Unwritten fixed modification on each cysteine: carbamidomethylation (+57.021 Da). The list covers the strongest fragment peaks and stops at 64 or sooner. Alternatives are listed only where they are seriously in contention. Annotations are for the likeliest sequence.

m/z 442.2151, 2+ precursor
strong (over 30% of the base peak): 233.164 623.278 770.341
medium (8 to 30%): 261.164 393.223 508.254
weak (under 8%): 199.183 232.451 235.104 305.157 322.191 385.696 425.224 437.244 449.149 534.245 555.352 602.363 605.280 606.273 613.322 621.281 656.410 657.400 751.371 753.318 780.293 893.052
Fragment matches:
a2: 233.164
b2: 261.164
y2-17: 305.157
y2: 322.191
y3: 393.223
y4: 508.254
y5-18: 605.280
y5-17: 606.273
y5: 623.278
y6-17: 753.318
y6: 770.341
Candidate: LFDDAFR
Confidence: very high, 99%
Mods: none
Elemental formula: C41H58N10O12
Calculated monoisotopic mass: 882.4236 Da
Error: -9.0 ppm
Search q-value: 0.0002
Measured neutral mass: 882.416 Da
Order taken from the database: F6-R7

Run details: Sample source (organism): Klebsiella pneumoniae subsp. pneumoniae KP5-1. The proteins were cleaved with trypsin. Instrument = TripleTOF 5600.